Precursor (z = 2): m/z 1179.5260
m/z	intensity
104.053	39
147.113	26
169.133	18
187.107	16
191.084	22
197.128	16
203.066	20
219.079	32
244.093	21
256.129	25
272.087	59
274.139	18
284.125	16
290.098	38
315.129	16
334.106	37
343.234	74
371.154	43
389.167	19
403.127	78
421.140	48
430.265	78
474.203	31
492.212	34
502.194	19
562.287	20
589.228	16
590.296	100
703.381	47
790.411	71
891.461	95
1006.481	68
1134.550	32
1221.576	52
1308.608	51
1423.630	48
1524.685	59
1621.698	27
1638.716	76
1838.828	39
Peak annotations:
| m/z | ion |
|---|---|
| 147.113 | y1 |
| 343.234 | y3 |
| 430.265 | y4 |
| 590.296 | y5 |
| 703.381 | y6 |
| 790.411 | y7 |
| 891.461 | y8 |
| 1006.481 | y9 |
| 1134.550 | y10 |
| 1221.576 | y11 |
| 1308.608 | y12 |
| 1423.630 | y13 |
| 1524.685 | y14 |
| 1638.716 | y15 |
| 1838.828 | y17 |
| 219.079 | b2 |
| 334.106 | b3 |
| 421.140 | b4 |
| 1621.698 | y15-NH3 |
| 403.127 | b4-H2O |
| 502.194 | b5-H2O |
| 589.228 | b6-H2O |
| 191.084 | a2 |
| 169.133 | int(PV-CO) |
| 187.107 | int(SV) |
| 197.128 | int(PV) |
| 203.066 | int(SD) |
| 244.093 | int(QD) |
| 256.129 | int(SVS-H2O) |
| 272.087 | int(SDS-H2O) |
| 274.139 | int(SVS) |
| 290.098 | int(SDS) |
| 389.167 | int(SDSV) |
| 104.053 | immonium M |
Match: MSDSVSLNTDSSQDTSLC(cam)SPVK, 0.99
Elemental formula: C93H156N26O41S2
Calculated monoisotopic mass: 2357.0363 Da
Error: +0.5 ppm
Explained intensity: 90%
Bond coverage: 18 of 21
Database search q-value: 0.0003
Stretches of unproven order: M1-S2, S6-L7, P20-V21

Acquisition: Sample details: material: cells. Digestion was done with trypsin. Data acquired on Orbitrap Fusion Lumos.